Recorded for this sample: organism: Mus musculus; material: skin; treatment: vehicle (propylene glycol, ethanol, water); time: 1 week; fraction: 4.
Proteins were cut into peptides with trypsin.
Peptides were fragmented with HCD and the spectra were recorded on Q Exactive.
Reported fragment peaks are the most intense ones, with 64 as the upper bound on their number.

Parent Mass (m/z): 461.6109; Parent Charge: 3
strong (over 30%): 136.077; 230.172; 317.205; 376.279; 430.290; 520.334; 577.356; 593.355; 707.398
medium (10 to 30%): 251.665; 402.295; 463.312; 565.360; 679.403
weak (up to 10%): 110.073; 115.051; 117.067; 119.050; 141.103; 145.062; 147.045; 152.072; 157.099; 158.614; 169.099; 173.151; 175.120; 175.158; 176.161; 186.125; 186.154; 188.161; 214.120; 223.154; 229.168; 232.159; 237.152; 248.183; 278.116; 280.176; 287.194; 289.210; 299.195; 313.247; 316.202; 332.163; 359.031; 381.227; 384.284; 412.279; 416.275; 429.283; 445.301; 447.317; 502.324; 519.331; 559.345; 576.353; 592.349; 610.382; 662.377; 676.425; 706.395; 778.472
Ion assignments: 376.279 = y1+, 463.312 = y2+, 232.159 = y2++, 520.334 = y3+, 577.356 = y4+, 676.425 = y5+, 317.205 = b1+, 430.290 = b2+, 593.355 = b3+, 707.398 = b4+, 445.301 = y2-H2O+, 223.154 = y2-H2O++, 502.324 = y3-H2O+, 251.665 = y3-H2O++, 559.345 = y4-H2O+, 280.176 = y4-H2O++, 412.279 = b2-H2O+, 289.210 = a1+, 402.295 = a2+, 565.360 = a3+, 679.403 = a4+, 115.051 = internal GG, 117.067 = internal GS-CO, 145.062 = internal GS, 157.099 = internal VG, 186.125 = internal NV-CO, 214.120 = internal NV, 278.116 = internal YN, 136.077 = Imm-Y, 230.172 = tag ion
Possible identities:
1. [TMT6plex]-SLYNVGGSK[TMT6plex] 0.99
Elemental formula: C56[13C]8H105N13[15N]2O18
Theoretical neutral mass: 1381.7971 Da
Precursor error: +9.9 ppm
Intensity explained: 90%
Cleavages seen: 8 of 8
Protein match: Keratin, type II cytoskeletal 5 (Krt5, Q922U2)
Neutral mass: 1381.811 Da